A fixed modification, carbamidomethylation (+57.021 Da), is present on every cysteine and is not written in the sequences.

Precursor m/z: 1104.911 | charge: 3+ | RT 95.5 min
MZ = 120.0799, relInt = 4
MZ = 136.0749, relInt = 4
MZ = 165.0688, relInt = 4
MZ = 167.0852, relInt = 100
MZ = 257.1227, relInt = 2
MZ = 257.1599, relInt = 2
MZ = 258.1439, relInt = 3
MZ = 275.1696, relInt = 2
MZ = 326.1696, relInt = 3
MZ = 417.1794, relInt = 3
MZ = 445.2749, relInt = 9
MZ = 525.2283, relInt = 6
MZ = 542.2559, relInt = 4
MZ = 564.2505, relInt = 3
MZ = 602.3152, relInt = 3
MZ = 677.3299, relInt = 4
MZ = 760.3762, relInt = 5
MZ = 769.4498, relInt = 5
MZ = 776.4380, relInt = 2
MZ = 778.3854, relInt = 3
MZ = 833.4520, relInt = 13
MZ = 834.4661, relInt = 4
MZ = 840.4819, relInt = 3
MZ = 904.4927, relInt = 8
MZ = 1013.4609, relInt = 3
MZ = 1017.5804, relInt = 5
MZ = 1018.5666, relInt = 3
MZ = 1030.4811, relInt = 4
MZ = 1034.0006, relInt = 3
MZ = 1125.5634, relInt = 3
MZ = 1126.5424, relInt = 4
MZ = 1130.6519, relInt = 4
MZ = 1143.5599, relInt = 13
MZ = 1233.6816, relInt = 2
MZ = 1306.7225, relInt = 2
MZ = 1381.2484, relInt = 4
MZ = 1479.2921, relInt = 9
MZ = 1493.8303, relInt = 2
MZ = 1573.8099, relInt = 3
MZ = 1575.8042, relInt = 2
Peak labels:
275.1696,y2 +QK
445.2749,y4 +GI
776.4380,y7 +M(+15.99)AL
833.4520,y8 +G
904.4927,y9 +A
1017.5804,y10 +L
1130.6519,y11 +L
1493.8303,y14 +TYV
542.2559,b5
1030.4811,b9
1143.5599,b10 +I
257.1599,y2-18
258.1439,y2-17
769.4498,y8-64
525.2283,b5-17
1013.4609,b9-17
1125.5634,b10-18
1126.5424,b10-17
326.1696,int(PDL)
417.1794,int(PTM(+15.99)A)
564.2505,int(PTM(+15.99)AF)
602.3152,int(PDLYI)
677.3299,int(PTM(+15.99)AFI)
120.0799,Imm-F
136.0749,Imm-Y
Peptide call: QDLNAPDLYIPTM(+15.99)AFITYVLLAGM(+15.99)ALGIQK
P(correct): 90%
Mods: oxidation on M13 and oxidation on M24; Chemical formula: C152H242N34O44S2; Explained intensity: 43%; Backbone bonds with an ion: 11 of 29; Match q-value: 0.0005; Taxon: Homo sapiens; Residues whose order the peaks leave open: Q1-A5, P6-Y9, P11-I16, T17-V19, M24-L26, G27-I28, Q29-K30

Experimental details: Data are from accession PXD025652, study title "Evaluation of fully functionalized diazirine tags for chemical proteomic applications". The sample was prepared from Homo sapiens. Proteins were subjected to digestion with trypsin. The fragmentation method was HCD, and the measurements were made on Orbitrap Fusion Lumos.